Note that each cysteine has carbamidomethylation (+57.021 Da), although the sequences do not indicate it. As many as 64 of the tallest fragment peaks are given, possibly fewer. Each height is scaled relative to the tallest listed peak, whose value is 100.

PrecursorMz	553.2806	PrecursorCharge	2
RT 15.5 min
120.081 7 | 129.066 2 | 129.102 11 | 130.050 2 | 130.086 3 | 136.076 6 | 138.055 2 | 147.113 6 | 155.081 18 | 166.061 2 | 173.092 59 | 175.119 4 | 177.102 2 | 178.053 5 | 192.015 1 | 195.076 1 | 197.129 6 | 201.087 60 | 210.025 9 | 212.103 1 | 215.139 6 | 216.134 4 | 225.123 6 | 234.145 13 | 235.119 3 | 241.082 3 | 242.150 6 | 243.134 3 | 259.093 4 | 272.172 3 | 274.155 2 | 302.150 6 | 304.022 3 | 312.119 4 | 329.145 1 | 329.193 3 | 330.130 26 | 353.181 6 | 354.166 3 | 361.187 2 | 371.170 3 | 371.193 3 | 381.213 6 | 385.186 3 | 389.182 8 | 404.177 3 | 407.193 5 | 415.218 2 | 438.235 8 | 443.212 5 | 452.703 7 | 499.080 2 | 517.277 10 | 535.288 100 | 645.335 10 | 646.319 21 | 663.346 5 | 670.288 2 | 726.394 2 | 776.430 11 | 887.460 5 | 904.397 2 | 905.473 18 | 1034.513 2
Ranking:
* AEELQPGFSK, almost certain
Modifications: none | Formula: C49H76N12O17 | Precursor error: +1.4 ppm | Intensity explained: 83% | Backbone bonds with an ion: 9 of 9 | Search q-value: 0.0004 | From protein: Regulator of microtubule dynamics protein 3 (RMDN3, Q96TC7) | Protein's organism: Homo sapiens | Observed mass: 1104.547 Da
Identified fragments: 120.081 -> F immonium, 129.102 -> y1-H2O, 130.086 -> y1-NH3, 147.113 -> y1, 155.081 -> int. PG, 173.092 -> a2, 201.087 -> b2, 215.139 -> int. EL-CO, 216.134 -> y2-H2O, 225.123 -> int. EL-H2O, 234.145 -> y2, 241.082 -> int. EE-H2O, 242.150 -> int. LQ, 243.134 -> int. EL, 259.093 -> int. EE, 302.150 -> int. PGF, 312.119 -> b3-H2O, 330.130 -> b3, 353.181 -> int. ELQ-H2O, 371.193 -> int. ELQ, 381.213 -> y3, 389.182 -> int. PGFS, 415.218 -> a4, 438.235 -> y4, 443.212 -> b4, 517.277 -> y5-H2O, 535.288 -> y5, 645.335 -> y6-H2O, 646.319 -> y6-NH3, 663.346 -> y6, 776.430 -> y7, 887.460 -> y8-H2O, 905.473 -> y8, 1034.513 -> y9

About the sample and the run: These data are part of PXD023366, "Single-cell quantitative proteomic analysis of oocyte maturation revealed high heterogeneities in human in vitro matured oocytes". Species: Homo sapiens. Conditions of this sample: material: oocyte (single cell); time: metaphase II; treatment: in vivo maturation. Digested with trypsin. The spectra come from Q Exactive HF, and fragmentation was by HCD.